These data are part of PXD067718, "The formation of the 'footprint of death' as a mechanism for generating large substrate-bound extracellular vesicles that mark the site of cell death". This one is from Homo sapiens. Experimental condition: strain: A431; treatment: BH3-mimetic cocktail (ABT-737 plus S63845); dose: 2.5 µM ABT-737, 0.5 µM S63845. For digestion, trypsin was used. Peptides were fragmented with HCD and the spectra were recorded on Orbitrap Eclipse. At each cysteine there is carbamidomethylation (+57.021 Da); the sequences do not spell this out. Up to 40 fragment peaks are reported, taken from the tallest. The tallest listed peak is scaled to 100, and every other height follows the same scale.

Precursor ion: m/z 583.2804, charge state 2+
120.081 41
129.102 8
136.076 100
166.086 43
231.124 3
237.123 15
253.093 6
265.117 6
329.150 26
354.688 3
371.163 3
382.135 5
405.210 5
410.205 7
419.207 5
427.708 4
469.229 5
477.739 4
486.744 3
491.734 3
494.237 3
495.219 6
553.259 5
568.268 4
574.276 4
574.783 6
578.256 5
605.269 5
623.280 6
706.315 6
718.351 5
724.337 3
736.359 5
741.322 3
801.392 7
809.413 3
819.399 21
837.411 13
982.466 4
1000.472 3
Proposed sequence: (+42.01)-AKHDELTYF 0.50; alternatively AK(+42.01)HDELTYF 0.10
Localization is not certain.
Measured neutral mass: 1164.546 Da
Identified fragments for the first candidate:
120.081	immonium F
136.076	immonium Y
166.086	y1
237.123	internal TY-CO
253.093	internal HD
265.117	internal TY
329.150	y2
382.135	internal HDE
410.205	b7-H2O 2+
419.207	b7 2+
491.734	b8-H2O 2+
494.237	b4
495.219	internal HDEL
574.276	p-H2O 2+
605.269	b5-H2O
623.280	b5
718.351	b6-H2O
736.359	b6
809.413	a7
819.399	b7-H2O
837.411	b7
982.466	b8-H2O
1000.472	b8